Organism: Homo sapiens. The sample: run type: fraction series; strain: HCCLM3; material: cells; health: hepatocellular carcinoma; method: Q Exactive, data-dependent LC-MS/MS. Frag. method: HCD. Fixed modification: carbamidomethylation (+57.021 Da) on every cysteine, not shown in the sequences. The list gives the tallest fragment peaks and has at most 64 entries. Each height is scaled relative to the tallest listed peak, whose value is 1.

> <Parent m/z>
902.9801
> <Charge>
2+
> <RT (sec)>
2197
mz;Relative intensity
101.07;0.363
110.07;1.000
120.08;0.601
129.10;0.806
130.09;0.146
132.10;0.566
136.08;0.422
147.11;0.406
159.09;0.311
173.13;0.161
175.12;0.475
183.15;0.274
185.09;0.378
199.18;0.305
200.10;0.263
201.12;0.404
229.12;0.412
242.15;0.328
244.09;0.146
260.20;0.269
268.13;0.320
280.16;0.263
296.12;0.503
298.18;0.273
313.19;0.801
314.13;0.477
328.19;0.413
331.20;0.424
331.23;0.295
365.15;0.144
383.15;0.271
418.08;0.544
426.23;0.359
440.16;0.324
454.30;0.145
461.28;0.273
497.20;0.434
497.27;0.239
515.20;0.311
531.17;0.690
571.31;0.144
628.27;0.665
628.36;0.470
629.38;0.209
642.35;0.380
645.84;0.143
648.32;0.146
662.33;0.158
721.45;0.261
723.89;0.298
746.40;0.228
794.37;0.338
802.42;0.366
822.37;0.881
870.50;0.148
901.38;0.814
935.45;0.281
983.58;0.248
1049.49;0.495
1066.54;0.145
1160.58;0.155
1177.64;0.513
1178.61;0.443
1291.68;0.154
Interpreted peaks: 101.07 (imm Q); 110.07 (imm H); 132.10 (y1); 185.09 (a2); 280.16 (internal PSI-H2O); 296.12 (b3-H2O); 298.18 (internal PSI); 313.19 (y3-H2O); 314.13 (b3); 331.20 (y3); 383.15 (b4-H2O); 426.23 (internal PSIQ); 497.20 (b5-H2O); 497.27 (internal PSIQA); 515.20 (b5); 628.36 (y6); 746.40 (y14++); 794.37 (a8); 822.37 (b8); 870.50 (y8); 935.45 (b9); 983.58 (y9); 1049.49 (b10); 1160.58 (b11-NH3); 1177.64 (y11)
First choice: [Gln->pyro-Glu]-QTTSNLGHLNKPSIQAL - confident, 99%
Mods: cyclisation to pyroglutamate on the N-terminus
Calculated monoisotopic mass: 1803.9479 Da
Mass error: -1.3 ppm
Explained intensity: 44%
Bonds covered: 9 of 16
Protein: 26S proteasome non-ATPase regulatory subunit 14 (PSMD14, O00487)
Protein positions: 176-192
Taxon: Homo sapiens